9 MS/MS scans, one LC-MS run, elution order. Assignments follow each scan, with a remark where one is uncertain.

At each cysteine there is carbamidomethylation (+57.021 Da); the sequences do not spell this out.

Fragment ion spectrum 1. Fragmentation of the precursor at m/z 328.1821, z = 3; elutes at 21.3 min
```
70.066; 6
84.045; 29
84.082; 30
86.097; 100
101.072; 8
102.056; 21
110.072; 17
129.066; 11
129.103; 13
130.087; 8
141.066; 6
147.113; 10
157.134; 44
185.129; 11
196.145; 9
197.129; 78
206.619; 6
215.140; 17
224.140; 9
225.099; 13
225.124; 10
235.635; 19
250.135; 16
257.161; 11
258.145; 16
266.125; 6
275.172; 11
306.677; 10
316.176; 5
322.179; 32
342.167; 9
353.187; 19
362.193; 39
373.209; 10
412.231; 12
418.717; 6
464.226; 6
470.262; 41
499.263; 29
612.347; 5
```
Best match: QLEISHQK, very strong, 99%
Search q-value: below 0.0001
Fragment ions: [(147.11, "y1"), (275.17, "y2"), (412.23, "y3"), (206.62, "y3++"), (499.26, "y4"), (250.14, "y4++"), (612.35, "y5"), (306.68, "y5++"), (418.72, "b7++"), (129.10, "y1-H2O"), (130.09, "y1-NH3"), (257.16, "y2-H2O"), (258.15, "y2-NH3"), (362.19, "y6-H2O++"), (224.14, "b2-H2O"), (225.12, "b2-NH3"), (101.07, "a1"), (322.18, "precursor-H2O+++"), (225.10, "internal-SH"), (266.13, "internal-HQ"), (84.05, "imm. E-H2O"), (84.08, "imm. K-NH3"), (86.10, "imm. L/I"), (102.06, "imm. E"), (110.07, "imm. H")]

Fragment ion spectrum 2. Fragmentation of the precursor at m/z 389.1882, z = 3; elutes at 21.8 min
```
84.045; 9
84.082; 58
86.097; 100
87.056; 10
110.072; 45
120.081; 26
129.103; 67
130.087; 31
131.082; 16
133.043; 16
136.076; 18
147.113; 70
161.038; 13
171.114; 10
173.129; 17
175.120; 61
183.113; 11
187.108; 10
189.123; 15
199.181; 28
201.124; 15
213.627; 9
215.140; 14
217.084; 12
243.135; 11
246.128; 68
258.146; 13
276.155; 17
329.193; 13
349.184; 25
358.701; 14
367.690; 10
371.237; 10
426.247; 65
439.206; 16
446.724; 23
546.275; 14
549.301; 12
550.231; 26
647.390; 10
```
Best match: CISANGHPPGR, very strong, 98%
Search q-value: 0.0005
Fragment ions: [(175.12, "y1"), (329.19, "y3"), (426.25, "y4"), (213.63, "y4++"), (367.69, "y7++"), (446.72, "y9++"), (546.28, "y5-NH3"), (133.04, "a1"), (246.13, "a2"), (173.13, "internal-IS-CO"), (183.11, "internal-IS-H2O"), (201.12, "internal-IS"), (86.10, "imm. L/I"), (87.06, "imm. N"), (110.07, "imm. H")]

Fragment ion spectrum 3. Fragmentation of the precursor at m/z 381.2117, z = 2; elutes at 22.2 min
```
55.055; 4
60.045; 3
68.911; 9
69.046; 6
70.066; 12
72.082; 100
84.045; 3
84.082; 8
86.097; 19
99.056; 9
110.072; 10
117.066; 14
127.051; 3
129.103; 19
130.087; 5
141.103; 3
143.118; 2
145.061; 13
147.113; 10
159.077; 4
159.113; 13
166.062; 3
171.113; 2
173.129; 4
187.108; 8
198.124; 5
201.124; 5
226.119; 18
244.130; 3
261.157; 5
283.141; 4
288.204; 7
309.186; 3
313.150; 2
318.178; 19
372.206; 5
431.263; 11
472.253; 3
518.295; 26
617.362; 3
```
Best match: GSVSLGNK, very strong, 99%
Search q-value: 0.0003
Fragment ions: [(147.11, "y1"), (261.16, "y2"), (318.18, "y3"), (431.26, "y4"), (518.30, "y5"), (617.36, "y6"), (309.19, "y6++"), (145.06, "b2"), (244.13, "b3"), (129.10, "y1-H2O"), (130.09, "y1-NH3"), (127.05, "b2-H2O"), (226.12, "b3-H2O"), (313.15, "b4-H2O"), (117.07, "a2"), (372.21, "precursor-H2O++"), (143.12, "internal-LG-CO"), (159.11, "internal-SV-CO"), (171.11, "internal-LG"), (173.13, "internal-SL-CO"), (187.11, "internal-SV"), (201.12, "internal-SL"), (60.05, "imm. S"), (72.08, "imm. V"), (84.08, "imm. K-NH3"), (86.10, "imm. L/I")]

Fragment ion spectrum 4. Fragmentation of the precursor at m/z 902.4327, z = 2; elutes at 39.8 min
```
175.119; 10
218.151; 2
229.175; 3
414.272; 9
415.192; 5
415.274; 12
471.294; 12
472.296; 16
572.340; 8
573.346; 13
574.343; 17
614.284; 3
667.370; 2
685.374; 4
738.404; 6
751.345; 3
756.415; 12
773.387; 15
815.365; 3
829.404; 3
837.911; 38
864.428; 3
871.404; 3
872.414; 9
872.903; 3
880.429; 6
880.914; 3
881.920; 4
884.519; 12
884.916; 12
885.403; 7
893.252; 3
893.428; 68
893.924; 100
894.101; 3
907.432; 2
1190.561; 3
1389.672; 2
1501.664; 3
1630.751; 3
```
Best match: EERQAHLTNQYMQR, very strong, 99%
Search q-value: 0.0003
Fragment ions: [(175.12, "y1"), (1190.56, "y9"), (1389.67, "y11"), (773.39, "y12++"), (837.91, "y13++"), (415.19, "b3"), (614.28, "b5"), (751.35, "b6"), (864.43, "b7"), (1501.66, "b12"), (815.37, "b13++"), (829.40, "y13-NH3++"), (893.43, "precursor-H2O++"), (893.92, "precursor-NH3++")]

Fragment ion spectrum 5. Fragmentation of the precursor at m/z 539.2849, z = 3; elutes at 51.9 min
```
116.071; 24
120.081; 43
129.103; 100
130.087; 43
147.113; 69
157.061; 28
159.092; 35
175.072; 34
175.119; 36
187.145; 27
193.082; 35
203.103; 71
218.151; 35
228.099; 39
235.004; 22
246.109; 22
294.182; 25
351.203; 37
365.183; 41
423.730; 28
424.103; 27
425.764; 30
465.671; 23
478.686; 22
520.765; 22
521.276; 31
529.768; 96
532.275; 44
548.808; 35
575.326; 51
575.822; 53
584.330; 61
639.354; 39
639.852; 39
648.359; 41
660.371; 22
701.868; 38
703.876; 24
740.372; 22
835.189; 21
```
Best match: QKEERLLQAAQQSS, strong, 90%
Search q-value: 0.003
Fragment ions: [(193.08, "y2"), (548.81, "b9++"), (584.33, "b10++"), (648.36, "b11++"), (175.07, "y2-H2O"), (575.33, "b10-H2O++"), (575.82, "b10-NH3++"), (639.35, "b11-H2O++"), (639.85, "b11-NH3++"), (703.88, "b12-NH3++")]

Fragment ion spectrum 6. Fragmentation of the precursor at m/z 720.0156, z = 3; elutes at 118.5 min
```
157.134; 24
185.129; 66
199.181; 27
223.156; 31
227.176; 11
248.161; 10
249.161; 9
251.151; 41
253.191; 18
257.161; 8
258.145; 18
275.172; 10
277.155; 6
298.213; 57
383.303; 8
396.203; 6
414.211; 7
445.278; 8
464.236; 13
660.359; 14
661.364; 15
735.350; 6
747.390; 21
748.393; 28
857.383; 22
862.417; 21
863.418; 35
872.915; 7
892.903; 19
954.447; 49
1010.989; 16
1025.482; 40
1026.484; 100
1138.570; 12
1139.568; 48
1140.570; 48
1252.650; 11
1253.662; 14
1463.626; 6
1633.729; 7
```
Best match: HLYFMTRDELYEDAVQK, strong, 90%
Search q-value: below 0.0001
Fragment ions: [(275.17, "y2"), (445.28, "y4"), (872.92, "y14++"), (954.45, "y15++"), (1010.99, "y16++"), (251.15, "b2"), (414.21, "b3"), (735.35, "b11++"), (857.38, "b13++"), (892.90, "b14++"), (257.16, "y2-H2O"), (258.15, "y2-NH3"), (396.20, "b3-H2O"), (223.16, "a2")]

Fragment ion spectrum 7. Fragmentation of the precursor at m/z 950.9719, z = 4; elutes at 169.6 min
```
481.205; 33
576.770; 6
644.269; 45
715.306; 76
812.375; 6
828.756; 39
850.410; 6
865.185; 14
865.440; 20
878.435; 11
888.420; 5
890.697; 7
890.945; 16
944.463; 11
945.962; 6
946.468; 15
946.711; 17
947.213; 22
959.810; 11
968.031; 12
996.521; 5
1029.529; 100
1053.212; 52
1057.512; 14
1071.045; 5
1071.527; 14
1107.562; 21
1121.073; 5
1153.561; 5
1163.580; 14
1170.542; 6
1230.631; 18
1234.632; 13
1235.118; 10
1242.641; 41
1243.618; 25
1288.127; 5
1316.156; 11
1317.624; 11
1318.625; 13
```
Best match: (ac)-AETHYAPLSSAFPFVTSYQTGSSRLPEVSRSTER, weak, 60% or other, weak, 40%
Fragment ions: [(1071.05, "y19++"), (1242.64, "y22++"), (828.76, "y22+++"), (1316.16, "y23++"), (1029.53, "y28+++"), (1053.21, "y29+++"), (1107.56, "y30+++"), (865.19, "y31++++"), (481.21, "b4"), (644.27, "b5"), (715.31, "b6"), (1170.54, "b11"), (1317.62, "b12"), (576.77, "b11-H2O++"), (946.47, "precursor-H2O++++"), (946.71, "precursor-NH3++++"), (865.44, "y31++++ iso1"), (1318.63, "b12 iso1")]

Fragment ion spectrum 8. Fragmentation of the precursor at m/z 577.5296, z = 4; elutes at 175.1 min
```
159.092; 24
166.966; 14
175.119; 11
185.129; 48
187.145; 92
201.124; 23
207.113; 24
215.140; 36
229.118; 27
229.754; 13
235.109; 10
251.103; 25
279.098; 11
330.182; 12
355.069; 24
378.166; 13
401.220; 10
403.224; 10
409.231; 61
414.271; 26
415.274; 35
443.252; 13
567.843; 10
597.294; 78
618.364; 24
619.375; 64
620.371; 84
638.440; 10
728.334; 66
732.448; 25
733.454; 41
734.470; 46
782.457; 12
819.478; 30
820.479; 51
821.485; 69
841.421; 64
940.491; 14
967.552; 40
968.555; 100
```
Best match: TIIDMSSANGVDYVIMGMPHR, strong, 90%
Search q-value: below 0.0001
Fragment ions: [(175.12, "y1"), (409.23, "y3"), (597.29, "y5"), (728.33, "y6"), (841.42, "y7"), (940.49, "y8"), (215.14, "b2"), (443.25, "b4"), (187.15, "a2"), (378.17, "internal-VDY"), (401.22, "internal-VIMG")]

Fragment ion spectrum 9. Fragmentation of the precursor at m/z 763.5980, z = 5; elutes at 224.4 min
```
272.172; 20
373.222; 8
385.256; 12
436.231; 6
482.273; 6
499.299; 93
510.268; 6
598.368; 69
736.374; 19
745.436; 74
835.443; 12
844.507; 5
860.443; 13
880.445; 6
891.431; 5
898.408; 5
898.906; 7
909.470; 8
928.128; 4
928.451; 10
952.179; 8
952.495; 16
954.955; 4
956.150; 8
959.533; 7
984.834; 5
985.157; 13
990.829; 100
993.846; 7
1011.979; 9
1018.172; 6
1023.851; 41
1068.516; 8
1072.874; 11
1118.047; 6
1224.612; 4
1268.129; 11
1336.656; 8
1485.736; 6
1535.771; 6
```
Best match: AVQHSNVVINLIGREWETRNFDFEDVFVNIPR, strong, 90%
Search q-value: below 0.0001
Fragment ions: [(272.17, "y2"), (385.26, "y3"), (499.30, "y4"), (598.37, "y5"), (745.44, "y6"), (373.22, "y6++"), (844.51, "y7"), (959.53, "y8"), (880.45, "y21+++"), (956.15, "y23+++"), (993.85, "y24+++"), (436.23, "b4"), (736.37, "b7"), (835.44, "b8"), (860.44, "b22+++"), (909.47, "b23+++"), (1485.74, "b25++"), (990.83, "b25+++"), (1023.85, "b26+++"), (1072.87, "b27+++"), (482.27, "y4-NH3")]

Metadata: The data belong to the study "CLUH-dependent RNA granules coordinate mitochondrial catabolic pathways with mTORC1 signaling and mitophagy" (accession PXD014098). Organism of origin: Mus musculus. Conditions of this sample: material: primary hepatocytes; genotype: liver-specific Cluh knockout. The peptides result from digestion with trypsin. Instrument and fragmentation method: Q Exactive, HCD.